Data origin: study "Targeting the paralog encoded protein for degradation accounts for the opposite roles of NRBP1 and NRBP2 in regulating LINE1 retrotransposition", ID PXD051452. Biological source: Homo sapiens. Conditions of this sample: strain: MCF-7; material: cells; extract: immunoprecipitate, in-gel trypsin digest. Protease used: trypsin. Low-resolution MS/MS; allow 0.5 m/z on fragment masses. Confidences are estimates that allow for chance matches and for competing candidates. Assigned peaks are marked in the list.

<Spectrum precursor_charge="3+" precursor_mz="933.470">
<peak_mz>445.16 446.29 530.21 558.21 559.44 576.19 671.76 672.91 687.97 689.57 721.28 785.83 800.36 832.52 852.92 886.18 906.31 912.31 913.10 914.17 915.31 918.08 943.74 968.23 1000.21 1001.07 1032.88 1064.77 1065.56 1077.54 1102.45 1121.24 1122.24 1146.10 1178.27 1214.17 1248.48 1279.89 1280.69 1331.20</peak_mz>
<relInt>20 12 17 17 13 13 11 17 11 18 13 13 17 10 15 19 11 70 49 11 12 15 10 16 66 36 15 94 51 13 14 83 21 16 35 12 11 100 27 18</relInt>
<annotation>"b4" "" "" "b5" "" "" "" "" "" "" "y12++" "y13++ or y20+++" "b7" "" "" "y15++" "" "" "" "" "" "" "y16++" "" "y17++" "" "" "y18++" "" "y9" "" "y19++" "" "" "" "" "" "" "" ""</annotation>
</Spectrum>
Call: [Acetyl]-ITGMLLEIDNSELLHM[Oxidation]LESPESLR (confidence 0.35)
Measured neutral mass: 2797.388 Da